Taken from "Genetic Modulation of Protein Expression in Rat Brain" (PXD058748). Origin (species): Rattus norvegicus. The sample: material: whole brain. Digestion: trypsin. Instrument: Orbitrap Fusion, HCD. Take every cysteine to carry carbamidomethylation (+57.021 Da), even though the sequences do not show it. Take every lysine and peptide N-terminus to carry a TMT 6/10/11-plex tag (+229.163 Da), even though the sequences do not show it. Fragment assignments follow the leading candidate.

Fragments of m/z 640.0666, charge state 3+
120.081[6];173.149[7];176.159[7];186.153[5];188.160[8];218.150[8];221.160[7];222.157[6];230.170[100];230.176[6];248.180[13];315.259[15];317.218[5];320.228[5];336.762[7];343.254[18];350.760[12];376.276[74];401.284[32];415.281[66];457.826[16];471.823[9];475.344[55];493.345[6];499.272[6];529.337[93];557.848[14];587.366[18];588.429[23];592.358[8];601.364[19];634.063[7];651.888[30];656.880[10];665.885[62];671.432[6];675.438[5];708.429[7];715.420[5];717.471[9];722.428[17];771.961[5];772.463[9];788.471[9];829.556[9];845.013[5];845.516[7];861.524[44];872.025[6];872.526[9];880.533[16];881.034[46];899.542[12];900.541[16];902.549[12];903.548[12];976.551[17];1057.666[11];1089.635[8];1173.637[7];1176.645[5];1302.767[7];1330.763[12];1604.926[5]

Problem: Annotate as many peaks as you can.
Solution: 376.276 is y1 +K, 475.344 is y2 +V, 588.429 is y3 +I, 717.471 is y4 +E, 861.524 is y6 +GS, 976.551 is y7 +D, 1089.635 is y8 +I, 788.471 is y10²⁺ +KE, 343.254 is b1 +L, 350.760 is b2²⁺ +K, 829.556 is b3 +E, 415.281 is b3²⁺, 471.823 is b4²⁺ +I, 1057.666 is b5 +D, 529.337 is b5²⁺, 557.848 is b6²⁺ +G, 601.364 is b7²⁺ +S, 1330.763 is b8 +E, 665.885 is b8²⁺, 722.428 is b9²⁺ +I, 771.961 is b10²⁺ +V, 592.358 is b7-H2O²⁺, 656.880 is b8-H2O²⁺, 315.259 is a1, 1302.767 is a8, 634.063 is precursor-H2O³⁺, 715.420 is internal-KEID, 230.170 is tag ion, 772.463 is b10²⁺+i

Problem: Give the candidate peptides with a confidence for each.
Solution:
  LKEIDGSEIVK (firm)

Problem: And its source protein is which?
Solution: Dedicator of cytokinesis protein 4 (Dock4, A0A8I5ZNR8), residues 604 to 614.

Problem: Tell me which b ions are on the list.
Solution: b1, b2, b3, b4, b5, b6, b7, b8, b9 and b10.

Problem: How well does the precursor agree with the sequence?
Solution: That is an error of +1.3 ppm, since the calculated m/z is 640.0658.

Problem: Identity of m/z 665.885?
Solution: Assignment for m/z 665.885: b8²⁺, i.e. the first 8 residues (LKEIDGSE), charge 2+.